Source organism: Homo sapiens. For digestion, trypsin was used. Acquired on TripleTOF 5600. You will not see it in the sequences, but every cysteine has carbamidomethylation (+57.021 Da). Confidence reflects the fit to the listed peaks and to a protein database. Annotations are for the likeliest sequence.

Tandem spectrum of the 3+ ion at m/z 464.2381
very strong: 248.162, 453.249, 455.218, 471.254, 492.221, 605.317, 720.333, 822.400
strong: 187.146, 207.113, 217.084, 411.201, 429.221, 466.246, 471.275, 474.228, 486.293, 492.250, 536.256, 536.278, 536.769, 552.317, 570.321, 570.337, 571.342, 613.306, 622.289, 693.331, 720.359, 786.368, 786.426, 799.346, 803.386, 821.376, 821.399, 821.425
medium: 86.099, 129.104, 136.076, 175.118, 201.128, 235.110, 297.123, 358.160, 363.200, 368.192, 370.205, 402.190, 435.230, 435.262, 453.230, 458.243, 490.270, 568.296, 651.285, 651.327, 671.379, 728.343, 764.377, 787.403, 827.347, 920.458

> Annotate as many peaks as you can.
86.10 immonium L/I | 129.10 y1-H2O | 217.08 internal TD | 248.16 y2 | 358.16 internal DLE | 370.21 b4 | 402.19 y7-H2O^2 | 411.20 y7^2 | 453.25 b5-H2O | 458.24 precursor-H2O^3 | 471.25 b5 | 474.23 y4-H2O | 492.22 y4 | 552.32 b6-H2O | 570.32 b6 | 605.32 y5 | 671.38 b7 | 720.33 y6 | 803.39 y7-H2O | 821.40 y7 | 920.46 y8

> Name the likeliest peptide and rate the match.
KGPSTVTDLEDTK
Estimated probability: 99%
Runners-up: none

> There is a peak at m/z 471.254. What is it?
The signal at m/z 471.254 is annotated b5: the first 5 residues (KGPST), charge 1+.

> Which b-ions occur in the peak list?
b4, b5, b6 and b7.

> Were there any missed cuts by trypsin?
1; cleavage was missed after K1.